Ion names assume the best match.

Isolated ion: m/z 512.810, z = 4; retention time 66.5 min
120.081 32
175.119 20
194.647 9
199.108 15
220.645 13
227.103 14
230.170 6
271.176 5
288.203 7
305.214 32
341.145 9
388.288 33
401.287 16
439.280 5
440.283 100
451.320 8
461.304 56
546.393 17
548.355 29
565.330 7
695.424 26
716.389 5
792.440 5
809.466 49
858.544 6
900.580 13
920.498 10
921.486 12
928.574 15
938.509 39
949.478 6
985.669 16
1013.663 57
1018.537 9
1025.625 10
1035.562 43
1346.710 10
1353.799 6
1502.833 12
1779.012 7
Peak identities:
ion	m/z
y1 +R	175.119
y2 +L	288.203
y3 +L	401.287
y4 +F	548.355
y5 +F	695.424
y6 +N	809.466
y7 +E	938.509
y8 +P	1035.562
b3 +[TMTpro]-IK[TMTpro]Y	1013.663
b6 +PEN	1353.799
y2-17	271.176
y6-17	792.440
y7-18	920.498
y7-17	921.486
y8-17	1018.537
a3	985.669
PE-28 internal	199.108
PE internal	227.103
PEN internal	341.145
immonium F	120.081
whole tag	305.214
Candidate sequences: {"[TMTpro]-IK[TMTpro]YPENFFLLR": "99%"}
Chemical formula: C87[13C]14H156N18[15N]4O22
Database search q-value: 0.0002
Neutral mass: 2047.211 Da

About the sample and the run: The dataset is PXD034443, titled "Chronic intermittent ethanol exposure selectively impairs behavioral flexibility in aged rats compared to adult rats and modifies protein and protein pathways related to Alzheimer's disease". Taxon: Rattus norvegicus. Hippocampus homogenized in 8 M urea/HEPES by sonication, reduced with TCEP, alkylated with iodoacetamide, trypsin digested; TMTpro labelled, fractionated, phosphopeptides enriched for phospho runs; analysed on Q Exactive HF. Sample details: material: hippocampus; time: young adult (8 weeks old at start); tmt mix: ethanol gavage and water gavage rats; fraction: 24. Proteins were subjected to digestion with trypsin. The measurements were made on Q Exactive HF.